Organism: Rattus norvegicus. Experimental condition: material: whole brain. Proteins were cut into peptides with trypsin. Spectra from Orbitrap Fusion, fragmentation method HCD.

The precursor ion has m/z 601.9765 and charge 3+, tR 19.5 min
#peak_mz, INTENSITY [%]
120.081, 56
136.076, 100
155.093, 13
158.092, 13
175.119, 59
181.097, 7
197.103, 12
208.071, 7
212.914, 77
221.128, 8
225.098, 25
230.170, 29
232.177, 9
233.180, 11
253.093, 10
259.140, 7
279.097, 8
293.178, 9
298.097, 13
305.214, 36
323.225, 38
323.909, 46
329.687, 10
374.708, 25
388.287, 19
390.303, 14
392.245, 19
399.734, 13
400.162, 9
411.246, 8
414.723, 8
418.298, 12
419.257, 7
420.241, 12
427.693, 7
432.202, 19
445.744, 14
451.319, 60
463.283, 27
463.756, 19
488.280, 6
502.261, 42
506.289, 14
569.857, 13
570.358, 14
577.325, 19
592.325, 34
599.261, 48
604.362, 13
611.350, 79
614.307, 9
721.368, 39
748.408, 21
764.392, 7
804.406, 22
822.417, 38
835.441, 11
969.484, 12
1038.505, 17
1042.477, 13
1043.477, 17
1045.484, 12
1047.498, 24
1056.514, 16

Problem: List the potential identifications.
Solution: [+304.2071]-SAEETFSHC[+57.0215]K[+304.2071]
Certainty: high
Close rivals: none

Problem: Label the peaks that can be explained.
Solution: {"611.350": "y2", "451.319": "y1", "120.081": "imm(F)", "721.368": "b4", "822.417": "b5", "305.214": "cleaved tag", "592.325": "b3", "463.283": "b2", "374.708": "y3++", "804.406": "b5-H2O", "748.408": "y3", "392.245": "b1", "1038.505": "b7-H2O", "1056.514": "b7", "969.484": "b6", "835.441": "y4"}